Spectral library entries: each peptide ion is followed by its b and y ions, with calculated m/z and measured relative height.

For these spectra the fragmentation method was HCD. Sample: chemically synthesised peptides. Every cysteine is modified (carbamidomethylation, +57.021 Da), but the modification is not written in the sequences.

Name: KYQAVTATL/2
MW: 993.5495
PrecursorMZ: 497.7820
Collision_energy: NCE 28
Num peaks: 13
132.102 78 y1
233.150 85 y2
292.166 5 b2
304.187 5 y3
346.192 7 b6++
405.234 8 y4
420.224 20 b3
432.235 16 b8++
491.261 10 b4
590.330 49 b5
691.377 39 b6
762.414 100 b7
863.462 57 b8

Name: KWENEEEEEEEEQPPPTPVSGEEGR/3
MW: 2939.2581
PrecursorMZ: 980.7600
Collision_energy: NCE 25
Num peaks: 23
232.140 1 y2
563.280 6 y11++
611.807 100 y12++
634.279 1 y6
666.765 1 b10++
675.836 1 y13++
687.310 1 b5
731.286 4 b11++
795.808 7 b12++
816.352 1 b6
830.400 6 y8
859.837 10 b13++
908.363 6 b14++
945.395 1 b7
1028.501 2 y10
1074.438 2 b8
1125.553 14 y11
1203.480 3 b9
1222.606 24 y12
1332.523 4 b10
1461.565 2 b11
1590.608 3 b12
1718.666 11 b13

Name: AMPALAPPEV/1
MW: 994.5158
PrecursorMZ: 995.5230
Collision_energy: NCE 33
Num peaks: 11
203.085 1 b2
247.129 1 y2
300.138 2 b3
344.182 22 y3
371.175 3 b4
441.234 100 y4
484.259 3 b5
512.271 2 y5
555.296 2 b6
652.349 1 b7
793.445 1 y8

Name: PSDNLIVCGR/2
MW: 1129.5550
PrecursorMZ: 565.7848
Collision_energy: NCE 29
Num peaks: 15
175.119 5 y1
185.092 21 b2
232.140 10 y2
300.119 19 b3
392.171 27 y3
414.162 22 b4
491.239 80 y4
527.246 30 b5
604.324 100 y5
640.330 10 b6
717.408 28 y6
739.398 2 b7
831.451 29 y7
946.477 50 y8
1033.510 79 y9

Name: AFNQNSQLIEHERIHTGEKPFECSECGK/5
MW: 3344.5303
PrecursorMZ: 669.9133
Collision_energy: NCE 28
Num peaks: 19
147.113 39 y1
204.134 36 y2
219.113 100 b2
364.165 48 y3
557.221 67 y9++
580.240 32 y5
662.289 20 b6
734.334 50 y18+++
740.270 47 y6
764.824 25 y13++
777.348 87 y19+++
815.042 77 y20+++
826.416 16 b21+++
852.737 47 y21+++
895.423 21 y22+++
924.434 51 y23+++
951.784 23 b24+++
962.448 48 y24+++
1113.434 50 y9